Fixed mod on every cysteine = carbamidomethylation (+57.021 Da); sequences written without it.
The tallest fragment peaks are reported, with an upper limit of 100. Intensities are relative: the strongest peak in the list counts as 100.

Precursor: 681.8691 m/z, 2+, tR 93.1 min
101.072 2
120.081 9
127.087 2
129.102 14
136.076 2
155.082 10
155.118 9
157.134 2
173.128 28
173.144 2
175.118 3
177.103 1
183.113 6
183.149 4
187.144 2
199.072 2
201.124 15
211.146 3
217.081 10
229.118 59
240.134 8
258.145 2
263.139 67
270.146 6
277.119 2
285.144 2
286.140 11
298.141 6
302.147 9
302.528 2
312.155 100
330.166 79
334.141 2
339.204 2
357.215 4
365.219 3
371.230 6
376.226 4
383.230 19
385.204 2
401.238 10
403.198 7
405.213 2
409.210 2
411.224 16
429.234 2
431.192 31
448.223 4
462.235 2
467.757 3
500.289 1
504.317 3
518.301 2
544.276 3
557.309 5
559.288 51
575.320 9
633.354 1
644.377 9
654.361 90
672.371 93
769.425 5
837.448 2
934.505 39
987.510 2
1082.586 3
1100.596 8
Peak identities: b3-H2O 312.155; int PGFEKL 672.371; b3 330.166; y2 263.139; b2 229.118; int PGFEK 559.288; y8 934.505; int PGFE 431.192; b4-H2O 411.224; a2 201.124; int DT 217.081; int PG 155.082; a4 401.238; Imm-F 120.081; b10 1100.596; int EK-H2O 240.134; int EKL 371.230; y3 376.226; int LP-CO 183.149; y4 504.317; b10-H2O 1082.586; int LP 211.146; y8²⁺ 467.757; int EK 258.145; int FEK 405.213; b9 987.510; b4 429.234; int GFEK 462.235; int DT-H2O 199.072; int FE 277.119; y7 837.448; int PG-CO 127.087; int GFE 334.141; y5 633.354
Leading candidate: IDTVPGFEKLPF - very strong
Modifications: none; Backbone bonds with an ion: 8 of 11; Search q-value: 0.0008; Peptide ends: one end was not made by the enzyme; Order not fixed by the main ion series: I1-D2, G6-F7, P11-F12

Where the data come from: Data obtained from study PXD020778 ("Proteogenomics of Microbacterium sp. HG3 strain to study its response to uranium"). The sample analysed here came from Microbacterium sp. Sample details: strain: HG3. enzyme=trypsin. Run on Q Exactive HF.